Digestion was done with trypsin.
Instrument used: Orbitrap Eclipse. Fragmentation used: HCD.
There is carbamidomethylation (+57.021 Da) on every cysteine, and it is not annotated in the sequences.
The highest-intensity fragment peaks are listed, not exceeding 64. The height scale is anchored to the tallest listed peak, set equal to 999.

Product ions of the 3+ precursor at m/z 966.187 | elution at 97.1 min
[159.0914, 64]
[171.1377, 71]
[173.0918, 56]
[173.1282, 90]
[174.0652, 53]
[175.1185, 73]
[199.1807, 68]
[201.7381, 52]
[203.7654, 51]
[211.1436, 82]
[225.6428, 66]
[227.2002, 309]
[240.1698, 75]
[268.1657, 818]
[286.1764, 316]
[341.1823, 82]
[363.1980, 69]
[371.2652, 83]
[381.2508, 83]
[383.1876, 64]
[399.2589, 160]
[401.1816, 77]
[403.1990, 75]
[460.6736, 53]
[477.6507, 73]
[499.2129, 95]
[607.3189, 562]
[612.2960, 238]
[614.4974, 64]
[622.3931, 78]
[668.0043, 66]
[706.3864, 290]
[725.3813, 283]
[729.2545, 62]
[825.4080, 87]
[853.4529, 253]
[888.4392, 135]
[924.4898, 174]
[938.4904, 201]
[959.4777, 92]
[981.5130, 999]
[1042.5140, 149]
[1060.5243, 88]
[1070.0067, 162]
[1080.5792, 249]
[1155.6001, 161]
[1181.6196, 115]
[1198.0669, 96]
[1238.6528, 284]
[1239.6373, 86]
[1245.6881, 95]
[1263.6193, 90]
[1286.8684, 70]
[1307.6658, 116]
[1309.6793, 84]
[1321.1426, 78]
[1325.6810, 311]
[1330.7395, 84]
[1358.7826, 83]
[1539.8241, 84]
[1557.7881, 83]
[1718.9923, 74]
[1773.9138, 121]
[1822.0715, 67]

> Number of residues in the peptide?
Number of residues: 29.

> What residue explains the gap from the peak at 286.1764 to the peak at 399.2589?
The two peaks differ by 113.0825; this matches leucine or isoleucine (L/I), residue mass 113.0841.

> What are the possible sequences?
1. ATLIPGGSEALIYATLSGTVGAFVPFTSR | 99%

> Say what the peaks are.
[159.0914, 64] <?>
[171.1377, 71] <?>
[173.0918, 56] <b2>
[173.1282, 90] <?>
[174.0652, 53] <?>
[175.1185, 73] <y1>
[199.1807, 68] <?>
[201.7381, 52] <?>
[203.7654, 51] <?>
[211.1436, 82] <int. IP>
[225.6428, 66] <?>
[227.2002, 309] <?>
[240.1698, 75] <?>
[268.1657, 818] <b3-H2O>
[286.1764, 316] <b3>
[341.1823, 82] <?>
[363.1980, 69] <y3>
[371.2652, 83] <a4>
[381.2508, 83] <b4-H2O>
[383.1876, 64] <?>
[399.2589, 160] <b4>
[401.1816, 77] <?>
[403.1990, 75] <?>
[460.6736, 53] <?>
[477.6507, 73] <?>
[499.2129, 95] <int. PGGSEA>
[607.3189, 562] <y5>
[612.2960, 238] <?>
[614.4974, 64] <?>
[622.3931, 78] <?>
[668.0043, 66] <?>
[706.3864, 290] <y6>
[725.3813, 283] <?>
[729.2545, 62] <?>
[825.4080, 87] <?>
[853.4529, 253] <y7>
[888.4392, 135] <?>
[924.4898, 174] <y8>
[938.4904, 201] <?>
[959.4777, 92] <?>
[981.5130, 999] <y9>
[1042.5140, 149] <?>
[1060.5243, 88] <?>
[1070.0067, 162] <?>
[1080.5792, 249] <y10>
[1155.6001, 161] <?>
[1181.6196, 115] <y11>
[1198.0669, 96] <?>
[1238.6528, 284] <y12>
[1239.6373, 86] <?>
[1245.6881, 95] <?>
[1263.6193, 90] <?>
[1286.8684, 70] <?>
[1307.6658, 116] <y13-H2O>
[1309.6793, 84] <?>
[1321.1426, 78] <?>
[1325.6810, 311] <y13>
[1330.7395, 84] <?>
[1358.7826, 83] <?>
[1539.8241, 84] <y15>
[1557.7881, 83] <?>
[1718.9923, 74] <?>
[1773.9138, 121] <y17>
[1822.0715, 67] <?>

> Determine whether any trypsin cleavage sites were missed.
No missed cleavages.